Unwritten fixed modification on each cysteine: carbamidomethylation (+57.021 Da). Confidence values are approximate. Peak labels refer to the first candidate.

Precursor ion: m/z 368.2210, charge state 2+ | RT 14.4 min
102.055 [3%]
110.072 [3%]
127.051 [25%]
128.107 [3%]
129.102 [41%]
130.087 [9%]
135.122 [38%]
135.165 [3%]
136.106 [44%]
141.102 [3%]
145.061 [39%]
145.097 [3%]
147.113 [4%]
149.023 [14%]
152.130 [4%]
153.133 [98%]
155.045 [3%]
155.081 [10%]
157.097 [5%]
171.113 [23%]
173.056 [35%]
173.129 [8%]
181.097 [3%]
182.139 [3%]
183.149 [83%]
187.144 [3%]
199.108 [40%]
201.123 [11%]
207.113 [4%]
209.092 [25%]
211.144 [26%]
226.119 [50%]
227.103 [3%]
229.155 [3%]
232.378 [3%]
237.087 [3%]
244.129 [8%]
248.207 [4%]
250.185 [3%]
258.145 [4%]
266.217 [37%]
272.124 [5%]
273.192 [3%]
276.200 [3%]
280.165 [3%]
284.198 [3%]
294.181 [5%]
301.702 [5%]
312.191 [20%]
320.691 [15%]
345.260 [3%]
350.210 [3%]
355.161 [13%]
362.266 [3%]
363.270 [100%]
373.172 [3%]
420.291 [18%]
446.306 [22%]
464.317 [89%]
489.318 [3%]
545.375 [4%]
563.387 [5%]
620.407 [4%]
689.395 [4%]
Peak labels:
* 153.133 = y1 +K[Label:13C(6)]
* 266.217 = y2 +I
* 363.270 = y3 +P
* 464.317 = y4 +T
* 563.387 = y5 +V
* 620.407 = y6 +G
* 173.056 = b2 +DG
* 272.124 = b3 +V
* 373.172 = b4 +T
* 135.122 = y1-H2O
* 136.106 = y1-NH3
* 248.207 = y2-H2O
* 345.260 = y3-H2O
* 446.306 = y4-H2O
* 545.375 = y5-H2O
* 273.192 = y5-H2O^2
* 301.702 = y6-H2O^2
* 155.045 = b2-H2O
* 355.161 = b4-H2O
* 145.061 = a2
* 244.129 = a3
* 129.102 = int(GV-CO)
* 157.097 = int(GV)
* 171.113 = int(TP-CO)
* 173.129 = int(VT-CO)
* 181.097 = int(TP-H2O)
* 183.149 = int(PI-CO)
* 199.108 = int(TP)
* 201.123 = int(VT)
* 211.144 = int(PI)
* 258.145 = int(GVT)
* 294.181 = int(TPI-H2O)
* 312.191 = int(TPI)
Candidate: DGVTPIK[Label:13C(6)] (0.99)
Molecular formula: C26[13C]6H56N8O11
Precursor error: +0.6 ppm
Cleavages seen: 6 of 6
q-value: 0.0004
Protein match: Caspase-7 (Casp7, P97864)
Position in protein: 154-160
Protein's organism: Mus musculus
Measured neutral mass: 734.427 Da
Residues the ladder does not order: none

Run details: Derived from Mus musculus. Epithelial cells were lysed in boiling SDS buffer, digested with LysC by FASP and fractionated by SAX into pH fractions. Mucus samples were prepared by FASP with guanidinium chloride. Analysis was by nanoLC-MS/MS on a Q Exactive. Experimental condition: treatment: germ-free. Fragment ions were generated by HCD.